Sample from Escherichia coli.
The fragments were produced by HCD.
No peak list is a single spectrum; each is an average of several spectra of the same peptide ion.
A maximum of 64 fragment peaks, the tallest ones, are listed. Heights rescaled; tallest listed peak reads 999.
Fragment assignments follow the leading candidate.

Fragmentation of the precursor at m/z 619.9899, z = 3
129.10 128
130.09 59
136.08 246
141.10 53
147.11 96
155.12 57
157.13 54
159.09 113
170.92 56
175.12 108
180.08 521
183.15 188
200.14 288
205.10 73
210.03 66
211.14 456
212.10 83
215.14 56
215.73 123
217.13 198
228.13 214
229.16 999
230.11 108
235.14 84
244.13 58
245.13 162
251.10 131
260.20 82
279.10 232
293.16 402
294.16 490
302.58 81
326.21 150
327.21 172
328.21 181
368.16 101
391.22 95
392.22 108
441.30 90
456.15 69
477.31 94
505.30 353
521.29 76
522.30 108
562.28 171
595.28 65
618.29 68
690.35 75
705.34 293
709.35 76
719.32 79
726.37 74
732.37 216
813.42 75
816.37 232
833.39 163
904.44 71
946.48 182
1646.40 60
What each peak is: y1-H2O (129.10), y1-NH3 (130.09), y1 (147.11), a2 (200.14), b2 (228.13), y4-NH3^2 (244.13), y2 (260.20), b6-H2O (595.28), y5 (618.29), y6 (705.34), b7-NH3 (709.35), b7 (726.37), b8 (813.42), y7-NH3 (816.37), y7 (833.39), y8 (946.48)
Match: NINPSSLSVLQSNDELK
Chance of being right: 99%
Modified residues: none; Formula: C78H132N22O30; Calculated monoisotopic mass: 1856.9480 Da; Explained intensity: 23%; Bonds covered: 9 of 16